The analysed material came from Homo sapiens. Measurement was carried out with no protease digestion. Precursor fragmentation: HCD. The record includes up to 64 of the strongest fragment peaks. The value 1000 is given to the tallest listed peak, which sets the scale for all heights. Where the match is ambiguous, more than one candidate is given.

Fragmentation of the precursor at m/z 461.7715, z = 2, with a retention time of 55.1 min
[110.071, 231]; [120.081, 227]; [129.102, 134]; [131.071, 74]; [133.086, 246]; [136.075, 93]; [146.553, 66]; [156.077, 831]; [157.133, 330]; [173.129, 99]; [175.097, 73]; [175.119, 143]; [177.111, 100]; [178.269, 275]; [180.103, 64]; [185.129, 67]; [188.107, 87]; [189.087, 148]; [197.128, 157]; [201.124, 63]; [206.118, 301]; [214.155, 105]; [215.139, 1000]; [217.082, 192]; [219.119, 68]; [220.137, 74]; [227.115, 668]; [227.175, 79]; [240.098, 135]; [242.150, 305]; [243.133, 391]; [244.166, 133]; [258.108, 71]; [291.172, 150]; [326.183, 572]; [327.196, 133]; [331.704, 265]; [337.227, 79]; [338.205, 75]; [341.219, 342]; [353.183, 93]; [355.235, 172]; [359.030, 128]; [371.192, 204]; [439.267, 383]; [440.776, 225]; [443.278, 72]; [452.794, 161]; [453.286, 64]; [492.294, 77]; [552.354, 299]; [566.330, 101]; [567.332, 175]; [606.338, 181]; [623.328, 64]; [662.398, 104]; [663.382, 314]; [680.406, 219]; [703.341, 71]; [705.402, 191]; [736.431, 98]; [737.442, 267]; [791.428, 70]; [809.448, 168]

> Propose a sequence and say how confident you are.
LEQLIVAH (confident)

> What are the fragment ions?
110.071 imm H | 156.077 y1 | 214.155 internal-QL-CO | 215.139 a2 | 220.137 y4^2 | 227.115 y2 | 227.175 internal-LI | 240.098 internal-EQ-H2O | 242.150 internal-QL | 243.133 b2 | 258.108 internal-EQ | 326.183 y3 | 353.183 b3-H2O | 355.235 internal-QLI | 371.192 b3 | 439.267 y4 | 552.354 y5 | 663.382 y6-NH3 | 680.406 y6 | 791.428 y7-H2O | 809.448 y7

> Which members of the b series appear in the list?
b2 and b3.

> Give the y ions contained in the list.
y1, y2, y3, y4, y5, y6 and y7.

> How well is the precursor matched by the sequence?
Theoretical m/z 461.7715; mass error +0.1 ppm.

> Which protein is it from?
DNA-dependent protein kinase catalytic subunit (PRKDC, P78527), residues 1714 to 1721.